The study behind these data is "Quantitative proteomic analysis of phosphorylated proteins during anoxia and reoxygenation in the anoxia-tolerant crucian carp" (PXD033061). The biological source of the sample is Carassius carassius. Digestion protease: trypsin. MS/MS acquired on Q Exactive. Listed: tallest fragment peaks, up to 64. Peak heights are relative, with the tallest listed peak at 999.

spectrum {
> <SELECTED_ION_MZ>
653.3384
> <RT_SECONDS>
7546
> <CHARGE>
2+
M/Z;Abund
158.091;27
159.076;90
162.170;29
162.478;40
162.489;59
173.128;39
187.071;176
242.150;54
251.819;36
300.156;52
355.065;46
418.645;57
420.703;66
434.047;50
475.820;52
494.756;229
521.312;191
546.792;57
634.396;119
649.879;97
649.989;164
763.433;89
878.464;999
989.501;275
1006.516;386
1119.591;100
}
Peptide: DALQDEINFLK
Estimated confidence: 99%
Mods: none
Formula: C58H92N14O20
Theoretical neutral mass: 1304.6612 Da
Precursor mass error: +0.8 ppm
Intensity explained: 77%
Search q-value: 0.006
Termini: one end was not made by the enzyme
Assigned peaks:
159.076	a2
187.071	b2
242.150	LQ internal
300.156	b3
494.756	y8-H2O 2+
521.312	y4
634.396	y5
763.433	y6
878.464	y7
989.501	y8-NH3
1006.516	y8
1119.591	y9